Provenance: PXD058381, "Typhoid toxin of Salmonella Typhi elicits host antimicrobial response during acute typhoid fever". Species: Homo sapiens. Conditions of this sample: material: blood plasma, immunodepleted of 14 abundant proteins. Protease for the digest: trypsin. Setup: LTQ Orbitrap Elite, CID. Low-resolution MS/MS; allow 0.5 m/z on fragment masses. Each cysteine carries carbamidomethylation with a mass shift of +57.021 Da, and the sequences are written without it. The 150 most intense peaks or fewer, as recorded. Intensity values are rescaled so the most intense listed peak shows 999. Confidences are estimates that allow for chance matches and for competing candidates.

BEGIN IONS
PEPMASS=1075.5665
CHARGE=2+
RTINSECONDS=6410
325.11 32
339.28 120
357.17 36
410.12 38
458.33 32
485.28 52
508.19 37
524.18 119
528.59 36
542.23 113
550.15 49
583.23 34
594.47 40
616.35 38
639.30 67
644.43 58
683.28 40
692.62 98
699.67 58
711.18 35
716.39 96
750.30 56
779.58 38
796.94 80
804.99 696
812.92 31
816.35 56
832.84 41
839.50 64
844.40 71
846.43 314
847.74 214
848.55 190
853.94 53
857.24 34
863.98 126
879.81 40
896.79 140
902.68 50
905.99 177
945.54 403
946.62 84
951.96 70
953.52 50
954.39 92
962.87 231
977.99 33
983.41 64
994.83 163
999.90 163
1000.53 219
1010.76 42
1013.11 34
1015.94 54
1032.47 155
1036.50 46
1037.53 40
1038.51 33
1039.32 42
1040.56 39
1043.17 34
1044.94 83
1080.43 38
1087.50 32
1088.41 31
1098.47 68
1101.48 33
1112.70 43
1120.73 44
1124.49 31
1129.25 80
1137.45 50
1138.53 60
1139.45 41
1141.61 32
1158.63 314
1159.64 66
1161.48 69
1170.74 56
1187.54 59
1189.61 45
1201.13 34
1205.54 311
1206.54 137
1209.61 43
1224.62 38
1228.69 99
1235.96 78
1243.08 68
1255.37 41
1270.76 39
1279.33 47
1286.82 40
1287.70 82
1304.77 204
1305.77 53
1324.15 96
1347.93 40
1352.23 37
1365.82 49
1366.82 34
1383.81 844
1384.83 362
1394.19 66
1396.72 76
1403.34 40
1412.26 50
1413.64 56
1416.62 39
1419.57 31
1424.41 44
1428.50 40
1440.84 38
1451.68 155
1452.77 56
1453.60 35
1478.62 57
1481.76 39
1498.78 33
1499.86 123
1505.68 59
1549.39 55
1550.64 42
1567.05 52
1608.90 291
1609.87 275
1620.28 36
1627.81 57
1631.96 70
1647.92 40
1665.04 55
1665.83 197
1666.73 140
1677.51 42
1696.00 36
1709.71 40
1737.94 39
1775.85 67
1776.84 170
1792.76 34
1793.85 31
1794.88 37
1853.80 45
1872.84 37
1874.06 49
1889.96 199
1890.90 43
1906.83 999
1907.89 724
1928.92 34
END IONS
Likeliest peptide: (fo)-VVNNSPQPQNVVFDVQIPK (high, 85%); alternatively something else (very low, 15%)
PTMs: formylation on the N-terminus
Elemental formula: C96H152N26O30
Calculated monoisotopic mass: 2149.1168 Da
Error: +0.8 ppm
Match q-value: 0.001
Order not fixed by the main ion series: V1-V2, N3-S5, P8-Q9, N10-V11, D14-V15, P18-K19
Peak labels: 1906.83: b17 | 1383.81: y12 | 1907.89: b17 iso1 | 804.99: y14²⁺ | 945.54: y8 | 1384.83: y12 iso1 | 846.43: y7 | 1158.63: y10 | 1205.54: b11 | 1608.90: y14 | 1609.87: y14 iso1 | 962.87: y17²⁺ | 1304.77: b12 | 1889.96: b17-NH3 | 1665.83: b15 | 1776.84: b16-NH3 | 1451.68: b13 | 1666.73: b15 iso1 | 1206.54: b11 iso1 | 339.28: y3-H2O | 524.18: b5-H2O | 542.23: b5 | 692.62: y12²⁺ | 946.62: y8 iso1 | 1287.70: b12-NH3 | 639.30: b6 | 1775.85: b16-H2O | 1159.64: y10 iso1 | 1187.54: b11-H2O | 1452.77: b13 iso1 | 750.30: b7-NH3 | 1305.77: b12 iso1 | 485.28: y4 | 1365.82: y12-H2O | 1890.90: b17-NH3 iso1 | 357.17: y3 | 1141.61: y10-NH3